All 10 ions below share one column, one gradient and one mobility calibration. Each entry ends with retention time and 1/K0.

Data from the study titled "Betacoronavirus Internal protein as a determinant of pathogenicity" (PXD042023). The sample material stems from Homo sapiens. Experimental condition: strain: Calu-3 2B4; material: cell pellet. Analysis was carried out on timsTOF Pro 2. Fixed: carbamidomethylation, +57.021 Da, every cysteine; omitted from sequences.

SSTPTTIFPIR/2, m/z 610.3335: 47.0 min, 1/K0 0.905
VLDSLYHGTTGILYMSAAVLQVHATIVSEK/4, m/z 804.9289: 57.9 min, 1/K0 1.058
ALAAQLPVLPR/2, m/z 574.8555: 47.9 min, 1/K0 0.888
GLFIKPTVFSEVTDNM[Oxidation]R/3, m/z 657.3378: 52.9 min, 1/K0 0.953
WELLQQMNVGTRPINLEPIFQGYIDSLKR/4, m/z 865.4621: 57.9 min, 1/K0 1.087
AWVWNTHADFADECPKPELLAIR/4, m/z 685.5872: 55.0 min, 1/K0 0.988
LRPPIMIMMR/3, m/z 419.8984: 53.5 min, 1/K0 0.746
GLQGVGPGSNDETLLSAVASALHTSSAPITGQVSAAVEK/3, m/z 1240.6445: 56.8 min, 1/K0 1.227
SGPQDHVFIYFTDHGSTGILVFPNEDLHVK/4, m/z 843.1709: 56.4 min, 1/K0 1.055
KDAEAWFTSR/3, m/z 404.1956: 46.9 min, 1/K0 0.719